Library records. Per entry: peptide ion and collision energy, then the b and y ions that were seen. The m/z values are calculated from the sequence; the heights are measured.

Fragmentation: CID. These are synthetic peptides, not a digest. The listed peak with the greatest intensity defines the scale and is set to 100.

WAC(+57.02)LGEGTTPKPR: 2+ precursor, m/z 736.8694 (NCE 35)
- 258.1237 | 6 = b_2
- 272.1717 | 15 = y_2
- 378.7218 | 1 = y_7^2+
- 400.2667 | 3 = y_3
- 418.1544 | 28 = b_3
- 443.2431 | 3 = y_8^2+
- 471.7538 | 4 = y_9^2+
- 497.3195 | 47 = y_4
- 528.2958 | 3 = y_10^2+
- 531.2384 | 10 = b_4
- 588.2599 | 8 = b_5
- 598.3671 | 24 = y_5
- 601.2872 | 2 = b_11^2+
- 608.3112 | 90 = y_11^2+
- 643.8297 | 22 = y_12^2+
- 649.8135 | 3 = b_12^2+
- 699.4148 | 18 = y_6
- 717.3025 | 13 = b_6
- 756.4363 | 64 = y_7
- 774.3239 | 3 = b_7
- 875.3716 | 3 = b_8
- 885.4789 | 24 = y_8
- 942.5003 | 100 = y_9
- 976.4193 | 7 = b_9
- 1055.5844 | 41 = y_10
- 1201.5670 | 6 = b_11
- 1215.6150 | 19 = y_11
- 1286.6521 | 3 = y_12
- 1298.6198 | 5 = b_12

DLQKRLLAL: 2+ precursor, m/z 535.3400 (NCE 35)
- 203.1390 | 10 = y_2
- 229.1183 | 18 = b_2
- 316.2231 | 1 = y_3
- 357.1768 | 8 = b_3
- 377.7321 | 6 = b_6^2+
- 421.2845 | 25 = y_7^2+
- 429.3072 | 1 = y_4
- 434.2742 | 32 = b_7^2+
- 469.7927 | 53 = b_8^2+
- 477.8266 | 100 = y_8^2+
- 585.4083 | 25 = y_5
- 641.3729 | 9 = b_5
- 713.5032 | 37 = y_6
- 754.4570 | 11 = b_6
- 841.5618 | 16 = y_7
- 867.5411 | 16 = b_7
- 938.5782 | 3 = b_8

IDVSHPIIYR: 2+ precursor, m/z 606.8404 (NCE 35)
- 175.1190 | 1 = y_1
- 229.1183 | 4 = b_2
- 328.1867 | 2 = b_3
- 331.2052 | 2 = y_5^2+
- 338.1823 | 6 = y_2
- 399.7347 | 16 = y_6^2+
- 415.2187 | 1 = b_4
- 443.2507 | 13 = y_7^2+
- 451.2664 | 6 = y_3
- 492.7849 | 55 = y_8^2+
- 550.2984 | 19 = y_9^2+
- 552.2776 | 23 = b_5
- 564.3504 | 5 = y_4
- 661.4032 | 100 = y_5
- 762.4145 | 3 = b_7
- 798.4621 | 15 = y_6
- 875.4985 | 4 = b_8
- 885.4941 | 15 = y_7
- 984.5625 | 4 = y_8
- 1038.5619 | 2 = b_9

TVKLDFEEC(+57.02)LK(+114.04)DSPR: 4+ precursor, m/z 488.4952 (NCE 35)
- 175.1190 | 2 = y_1
- 201.1234 | 12 = b_2
- 272.1717 | 9 = y_2
- 277.1557 | 2 = y_6^3+
- 279.1683 | 3 = b_5^2+
- 329.2183 | 5 = b_3
- 330.4993 | 5 = y_7^3+
- 352.7025 | 5 = b_6^2+
- 359.2037 | 46 = y_3
- 373.5135 | 2 = y_8^3+
- 415.2299 | 13 = y_6^2+
- 416.5277 | 2 = y_9^3+
- 417.2238 | 16 = b_7^2+
- 442.3024 | 3 = b_4
- 465.5505 | 10 = y_10^3+
- 474.2307 | 54 = y_4
- 481.7451 | 2 = b_8^2+
- 493.2500 | 2 = b_11^3+
- 495.2453 | 4 = y_7^2+
- 503.8928 | 4 = y_11^3+
- 531.5923 | 7 = b_12^3+
- 541.5875 | 4 = y_12^3+
- 557.3293 | 7 = b_5
- 559.7666 | 26 = y_8^2+
- 560.6030 | 5 = b_13^3+
- 561.7604 | 5 = b_9^2+
- 584.2858 | 100 = y_13^3+
- 617.3086 | 47 = y_14^3+
- 618.3025 | 35 = b_10^2+
- 624.2879 | 23 = y_9^2+
- 697.8221 | 5 = y_10^2+
- 704.3978 | 6 = b_6
- 716.3686 | 6 = y_5
- 739.3714 | 1 = b_11^2+
- 755.3356 | 1 = y_11^2+
- 796.8849 | 1 = b_12^2+
- 811.8776 | 1 = y_12^2+
- 829.4526 | 2 = y_6
- 833.4404 | 3 = b_7
- 875.9250 | 1 = y_13^2+
- 962.4829 | 1 = b_8

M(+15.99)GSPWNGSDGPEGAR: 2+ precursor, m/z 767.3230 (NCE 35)
- 246.1561 | 2 = y_2
- 292.0962 | 13 = b_3
- 303.1775 | 14 = y_3
- 423.1910 | 1 = y_9^2+
- 529.2729 | 8 = y_5
- 573.2521 | 3 = y_11^2+
- 575.2283 | 19 = b_5
- 586.2944 | 65 = y_6
- 621.7785 | 92 = y_12^2+
- 665.2946 | 29 = y_13^2+
- 689.2712 | 26 = b_6
- 693.8053 | 7 = y_14^2+
- 701.3213 | 33 = y_7
- 746.2927 | 3 = b_7
- 788.3533 | 15 = y_8
- 833.3246 | 3 = b_8
- 845.3748 | 70 = y_9
- 948.3516 | 20 = b_9
- 959.4177 | 53 = y_10
- 1005.3730 | 1 = b_10
- 1145.4971 | 10 = y_11
- 1231.4684 | 12 = b_12
- 1242.5498 | 100 = y_12
- 1288.4899 | 3 = b_13
- 1329.5818 | 1 = y_13
- 1359.5270 | 6 = b_14
- 1386.6033 | 2 = y_14

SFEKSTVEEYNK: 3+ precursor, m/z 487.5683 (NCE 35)
- 235.1077 | 14 = b_2
- 261.1557 | 2 = y_2
- 341.6558 | 6 = y_5^2+
- 364.1503 | 2 = b_3
- 390.2003 | 8 = b_7^2+
- 391.1900 | 3 = y_6^2+
- 424.2191 | 7 = y_3
- 454.7216 | 5 = b_8^2+
- 519.2429 | 3 = b_9^2+
- 549.2773 | 7 = y_9^2+
- 553.2617 | 12 = y_4
- 613.7986 | 100 = y_10^2+
- 657.7961 | 1 = b_11^2+
- 680.3250 | 8 = b_6
- 682.3043 | 33 = y_5
- 687.3328 | 4 = y_11^2+
- 779.3934 | 8 = b_7
- 781.3727 | 2 = y_6

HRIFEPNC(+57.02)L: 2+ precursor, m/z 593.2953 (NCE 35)
- 277.6635 | 2 = b_4^2+
- 292.1326 | 15 = y_2
- 294.1673 | 8 = b_2
- 390.7112 | 3 = b_6^2+
- 406.1755 | 5 = y_3
- 407.2514 | 5 = b_3
- 447.7327 | 5 = b_7^2+
- 503.2282 | 79 = y_4
- 524.7659 | 2 = y_8^2+
- 527.7480 | 66 = b_8^2+
- 554.3198 | 27 = b_4
- 632.2708 | 8 = y_5
- 683.3624 | 100 = b_5
- 779.3392 | 3 = y_6
- 780.4152 | 4 = b_6
- 892.4233 | 5 = y_7
- 894.4581 | 23 = b_7
- 1048.5244 | 3 = y_8

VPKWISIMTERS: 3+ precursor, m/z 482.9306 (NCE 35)
- 197.1284 | 2 = b_2
- 246.6243 | 6 = y_4^2+
- 262.1510 | 4 = y_2
- 312.1445 | 40 = y_5^2+
- 325.2234 | 4 = b_3
- 356.2130 | 10 = b_6^2+
- 368.6866 | 10 = y_6^2+
- 391.1936 | 25 = y_3
- 412.2025 | 40 = y_7^2+
- 468.7446 | 8 = y_8^2+
- 492.2412 | 100 = y_4
- 511.3027 | 2 = b_4
- 528.7991 | 6 = b_9^2+
- 593.3204 | 6 = b_10^2+
- 623.2817 | 98 = y_5
- 624.3868 | 42 = b_5
- 625.8317 | 21 = y_10^2+
- 671.3710 | 8 = b_11^2+
- 674.3581 | 42 = y_11^2+
- 711.4188 | 25 = b_6
- 736.3658 | 12 = y_6
- 823.3978 | 4 = y_7
- 824.5029 | 33 = b_7
- 955.5434 | 2 = b_8

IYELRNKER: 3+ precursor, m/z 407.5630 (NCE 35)
- 175.1190 | 23 = y_1
- 216.6319 | 2 = y_3^2+
- 273.6534 | 9 = y_4^2+
- 304.1616 | 18 = y_2
- 338.1949 | 2 = b_5^2+
- 351.7039 | 1 = y_5^2+
- 395.2163 | 100 = b_6^2+
- 432.2565 | 23 = y_3
- 459.2638 | 2 = b_7^2+
- 472.7672 | 5 = y_7^2+
- 519.2813 | 2 = b_4
- 523.7851 | 13 = b_8^2+
- 546.2994 | 30 = y_4
- 554.2989 | 4 = y_8^2+
- 675.3824 | 14 = b_5
- 789.4254 | 4 = b_6

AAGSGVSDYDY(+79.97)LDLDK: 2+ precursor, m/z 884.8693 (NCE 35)
- 262.1397 | 3 = y_2
- 287.1350 | 2 = b_4
- 344.1565 | 3 = b_5
- 375.2238 | 8 = y_3
- 443.2249 | 13 = b_6
- 490.2508 | 10 = y_4
- 530.2569 | 5 = b_7
- 562.7310 | 1 = y_8^2+
- 603.3348 | 14 = y_5
- 645.2839 | 6 = b_8
- 663.7605 | 3 = y_10^2+
- 713.2947 | 4 = y_11^2+
- 741.8054 | 4 = y_12^2+
- 785.3215 | 21 = y_13^2+
- 808.3472 | 7 = b_9
- 813.8322 | 61 = y_14^2+
- 846.3645 | 23 = y_6
- 849.3508 | 16 = y_15^2+
- 923.3741 | 8 = b_10
- 961.3914 | 23 = y_7
- 1124.4547 | 29 = y_8
- 1166.4038 | 4 = b_11
- 1239.4817 | 34 = y_9
- 1279.4878 | 4 = b_12
- 1326.5137 | 100 = y_10
- 1394.5148 | 9 = b_13
- 1425.5822 | 7 = y_11
- 1482.6036 | 9 = y_12
- 1507.5989 | 7 = b_14
- 1622.6257 | 5 = b_15
- 1626.6571 | 2 = y_14

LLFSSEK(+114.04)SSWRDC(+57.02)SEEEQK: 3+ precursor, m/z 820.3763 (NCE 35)
- 275.1714 | 1 = y_2
- 374.2438 | 2 = b_3
- 461.2758 | 1 = b_4
- 512.6981 | 1 = y_8^2+
- 533.2566 | 2 = y_4
- 590.7486 | 6 = y_9^2+
- 662.2991 | 1 = y_5
- 677.3505 | 2 = b_6
- 683.7883 | 5 = y_10^2+
- 718.3701 | 3 = b_11^2+
- 727.3043 | 9 = y_11^2+
- 749.3312 | 3 = y_6
- 770.8203 | 21 = y_12^2+
- 775.8835 | 4 = b_12^2+
- 855.8989 | 2 = b_13^2+
- 891.8892 | 7 = y_13^2+
- 909.3618 | 3 = y_7
- 919.4883 | 3 = b_7
- 956.4105 | 13 = y_14^2+
- 963.9362 | 3 = b_15^2+
- 999.9265 | 19 = y_15^2+
- 1006.5204 | 2 = b_8
- 1024.3888 | 3 = y_8
- 1028.4575 | 3 = b_16^2+
- 1043.4425 | 53 = y_16^2+
- 1093.5524 | 6 = b_9
- 1116.9768 | 100 = y_17^2+
- 1157.0081 | 3 = b_18^2+
- 1173.5188 | 4 = y_18^2+

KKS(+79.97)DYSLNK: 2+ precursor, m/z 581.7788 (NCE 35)
- 231.1396 | 1 = y_4^2+
- 257.1972 | 39 = b_2
- 261.1557 | 29 = y_2
- 270.1149 | 9 = b_4^2+
- 351.6465 | 4 = b_5^2+
- 370.1847 | 2 = y_6^2+
- 374.2398 | 12 = y_3
- 395.1626 | 2 = b_6^2+
- 424.1956 | 14 = b_3
- 451.7046 | 19 = b_7^2+
- 453.6839 | 11 = y_7^2+
- 461.2718 | 46 = y_4
- 508.7261 | 40 = b_8^2+
- 517.7313 | 67 = y_8^2+
- 539.2225 | 100 = b_4
- 624.3351 | 98 = y_5
- 702.2858 | 17 = b_5
- 739.3621 | 72 = y_6
- 789.3179 | 15 = b_6
- 902.4019 | 42 = b_7
- 906.3605 | 58 = y_7
- 1016.4448 | 55 = b_8
- 1034.4554 | 34 = y_8